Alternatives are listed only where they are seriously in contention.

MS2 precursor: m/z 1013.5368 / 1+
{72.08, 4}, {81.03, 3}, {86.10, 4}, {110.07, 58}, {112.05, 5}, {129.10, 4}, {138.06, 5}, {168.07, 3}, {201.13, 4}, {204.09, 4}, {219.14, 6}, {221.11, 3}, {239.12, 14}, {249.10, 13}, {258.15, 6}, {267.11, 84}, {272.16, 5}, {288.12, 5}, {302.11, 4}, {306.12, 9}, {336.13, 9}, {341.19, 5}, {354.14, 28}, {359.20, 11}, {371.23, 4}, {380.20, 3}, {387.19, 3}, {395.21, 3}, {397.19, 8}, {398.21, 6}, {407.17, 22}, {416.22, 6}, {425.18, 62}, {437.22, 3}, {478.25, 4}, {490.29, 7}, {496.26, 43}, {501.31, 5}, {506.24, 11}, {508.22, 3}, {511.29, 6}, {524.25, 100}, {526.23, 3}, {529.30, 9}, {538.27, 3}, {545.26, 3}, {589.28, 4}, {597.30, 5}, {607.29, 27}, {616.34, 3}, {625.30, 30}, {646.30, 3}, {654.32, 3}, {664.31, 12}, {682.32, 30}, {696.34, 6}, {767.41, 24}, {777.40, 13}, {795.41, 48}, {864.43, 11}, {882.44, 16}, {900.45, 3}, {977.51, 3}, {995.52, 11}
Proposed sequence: HESAVTGLSL
Assignment confidence: high
Lower-ranked matches: none
Modified residues: none
Chemical formula: C43H72N12O16
Intensity explained: 80%
Cleavages seen: 8 of 9
Peak assignments:
219.14: y2
490.29: y5
267.11: b2
354.14: b3
425.18: b4
524.25: b5
625.30: b6
682.32: b7
795.41: b8
882.44: b9
201.13: y2-H2O
371.23: y4-H2O
506.24: b5-H2O
607.29: b6-H2O
664.31: b7-H2O
777.40: b8-H2O
864.43: b9-H2O
239.12: a2
397.19: a4
496.26: a5
597.30: a6
654.32: a7
767.41: a8
995.52: parent-H2O
258.15: SAV internal
272.16: AVT internal
288.12: ESA internal
359.20: SAVT internal
387.19: ESAV internal
72.08: imm V
86.10: imm L/I
110.07: imm H

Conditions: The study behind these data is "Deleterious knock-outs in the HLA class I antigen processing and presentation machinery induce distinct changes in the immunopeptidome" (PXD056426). The sample originates from Homo sapiens. The spectra come from peptides that were not subjected to protease digestion. Instrument = Q Exactive HF; fragmentation = HCD.